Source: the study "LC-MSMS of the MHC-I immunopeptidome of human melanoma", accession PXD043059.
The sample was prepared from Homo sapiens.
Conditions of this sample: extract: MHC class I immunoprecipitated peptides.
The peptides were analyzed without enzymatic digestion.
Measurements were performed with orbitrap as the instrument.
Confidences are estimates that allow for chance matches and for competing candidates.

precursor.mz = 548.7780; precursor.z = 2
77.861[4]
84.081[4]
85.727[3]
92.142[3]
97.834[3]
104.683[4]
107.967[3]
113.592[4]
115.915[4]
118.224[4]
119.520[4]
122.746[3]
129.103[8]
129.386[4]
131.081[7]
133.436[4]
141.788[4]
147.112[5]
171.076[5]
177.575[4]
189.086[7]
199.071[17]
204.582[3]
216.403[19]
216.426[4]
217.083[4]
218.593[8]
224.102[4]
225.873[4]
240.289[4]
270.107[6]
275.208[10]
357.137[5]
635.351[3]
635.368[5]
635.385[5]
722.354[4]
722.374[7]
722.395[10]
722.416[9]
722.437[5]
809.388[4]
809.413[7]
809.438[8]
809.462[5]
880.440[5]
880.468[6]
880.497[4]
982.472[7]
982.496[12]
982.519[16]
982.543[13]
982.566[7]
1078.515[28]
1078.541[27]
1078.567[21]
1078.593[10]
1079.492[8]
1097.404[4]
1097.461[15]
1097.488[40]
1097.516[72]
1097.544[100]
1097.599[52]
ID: ESASSSSSVKK (high)
Modifications: none
Formula: C43H77N13O20
Explained intensity: 13%
Protein's organism: Homo sapiens
Precursor neutral mass: 1095.541 Da
Order not fixed by the main ion series: E1-S2, S6-V9
Peak labels: 84.081 immonium K-NH3 | 129.103 y1-H2O | 147.112 y1 | 189.086 a2 | 199.071 b2-H2O | 217.083 b2 | 270.107 b3-H2O | 275.208 y2 | 357.137 b4-H2O | 635.368 y6 | 722.395 y7 | 809.438 y8 | 880.468 y9